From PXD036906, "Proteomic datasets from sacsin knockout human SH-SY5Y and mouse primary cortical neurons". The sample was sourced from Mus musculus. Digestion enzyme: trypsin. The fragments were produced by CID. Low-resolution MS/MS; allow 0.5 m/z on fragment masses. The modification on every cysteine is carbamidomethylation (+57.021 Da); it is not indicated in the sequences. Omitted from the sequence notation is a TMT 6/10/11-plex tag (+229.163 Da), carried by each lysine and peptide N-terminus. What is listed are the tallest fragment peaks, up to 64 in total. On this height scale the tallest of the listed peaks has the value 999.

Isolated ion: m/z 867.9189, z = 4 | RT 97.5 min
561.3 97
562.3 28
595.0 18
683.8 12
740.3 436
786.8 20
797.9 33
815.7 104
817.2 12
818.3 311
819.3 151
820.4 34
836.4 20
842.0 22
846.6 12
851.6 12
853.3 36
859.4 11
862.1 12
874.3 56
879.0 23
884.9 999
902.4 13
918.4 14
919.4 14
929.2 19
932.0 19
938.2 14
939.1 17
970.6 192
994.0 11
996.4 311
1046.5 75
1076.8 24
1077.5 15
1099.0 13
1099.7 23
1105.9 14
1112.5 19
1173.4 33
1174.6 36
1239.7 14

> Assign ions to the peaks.
561.3	y5
740.3	y13^2
797.9	y14^2
1076.8	y18^2
884.9	y22^3
818.3	b5
996.4	b14^2
970.6	b22^3
562.3	y5 iso1
819.3	b5 iso1

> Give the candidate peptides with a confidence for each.
MENVDVRDEWQDEDLPRPLPEDTGVER, 99%

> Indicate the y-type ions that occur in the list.
y5, y13, y14, y18 and y22.